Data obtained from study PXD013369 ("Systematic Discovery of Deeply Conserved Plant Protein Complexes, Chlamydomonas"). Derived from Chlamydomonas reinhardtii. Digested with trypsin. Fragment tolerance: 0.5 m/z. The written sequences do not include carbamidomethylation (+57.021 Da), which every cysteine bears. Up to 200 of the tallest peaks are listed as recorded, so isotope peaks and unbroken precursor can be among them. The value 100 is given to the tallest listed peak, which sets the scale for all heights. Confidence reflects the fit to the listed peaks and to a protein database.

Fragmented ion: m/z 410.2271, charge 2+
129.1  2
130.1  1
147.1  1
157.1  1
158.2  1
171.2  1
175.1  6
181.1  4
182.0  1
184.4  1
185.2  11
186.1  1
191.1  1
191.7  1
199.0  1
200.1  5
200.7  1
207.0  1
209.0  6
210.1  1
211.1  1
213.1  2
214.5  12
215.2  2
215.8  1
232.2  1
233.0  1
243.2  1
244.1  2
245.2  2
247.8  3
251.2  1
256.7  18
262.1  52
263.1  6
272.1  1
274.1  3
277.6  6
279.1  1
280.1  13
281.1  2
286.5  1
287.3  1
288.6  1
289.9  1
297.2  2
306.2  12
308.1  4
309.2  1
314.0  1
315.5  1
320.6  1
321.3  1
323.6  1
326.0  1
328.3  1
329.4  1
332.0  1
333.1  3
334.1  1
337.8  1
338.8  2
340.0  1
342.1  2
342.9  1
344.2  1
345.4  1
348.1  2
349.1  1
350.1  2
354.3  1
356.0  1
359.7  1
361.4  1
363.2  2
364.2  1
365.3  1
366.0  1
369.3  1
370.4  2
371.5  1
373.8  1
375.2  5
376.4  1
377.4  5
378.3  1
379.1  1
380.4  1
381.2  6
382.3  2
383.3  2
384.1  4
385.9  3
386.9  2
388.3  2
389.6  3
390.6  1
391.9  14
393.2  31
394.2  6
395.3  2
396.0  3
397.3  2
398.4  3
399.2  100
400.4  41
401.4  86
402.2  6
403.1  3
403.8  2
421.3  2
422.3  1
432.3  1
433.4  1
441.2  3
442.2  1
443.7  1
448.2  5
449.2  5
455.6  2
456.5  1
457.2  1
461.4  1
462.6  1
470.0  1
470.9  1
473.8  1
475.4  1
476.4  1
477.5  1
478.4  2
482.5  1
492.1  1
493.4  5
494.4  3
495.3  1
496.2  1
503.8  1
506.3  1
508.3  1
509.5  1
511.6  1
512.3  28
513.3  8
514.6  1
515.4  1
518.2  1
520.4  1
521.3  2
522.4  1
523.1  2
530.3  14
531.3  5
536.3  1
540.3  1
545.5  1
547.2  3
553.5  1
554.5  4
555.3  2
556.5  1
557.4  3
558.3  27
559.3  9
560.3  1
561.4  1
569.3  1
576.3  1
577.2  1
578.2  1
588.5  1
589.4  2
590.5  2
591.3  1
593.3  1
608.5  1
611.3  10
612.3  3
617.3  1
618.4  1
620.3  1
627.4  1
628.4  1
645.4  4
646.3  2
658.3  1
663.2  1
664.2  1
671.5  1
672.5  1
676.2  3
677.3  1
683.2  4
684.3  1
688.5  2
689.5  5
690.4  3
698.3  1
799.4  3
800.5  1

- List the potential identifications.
  (pyro)-QPVIHSR
Confidence: 99%

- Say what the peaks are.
  y1 175.1 | y2 262.1 | y3 399.2 | y4 512.3 | y4++ 256.7 | y5 611.3 | y5++ 306.2 | b2 209.0 | b3 308.1 | b4 421.3 | b5 558.3 | b6 645.4 | y2-H2O 244.1 | a2 181.1 | a3 280.1 | a4 393.2 | a5 530.3 | precursor-H2O++ 401.4 | y4 13C 513.3 | b5 13C 559.3 | y5 13C 612.3 | b6 13C 646.3

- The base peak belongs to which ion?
  The ion y3 accounts for m/z 399.2: the last 3 residues (HSR), charge 1+.

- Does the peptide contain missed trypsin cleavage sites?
  No site was missed.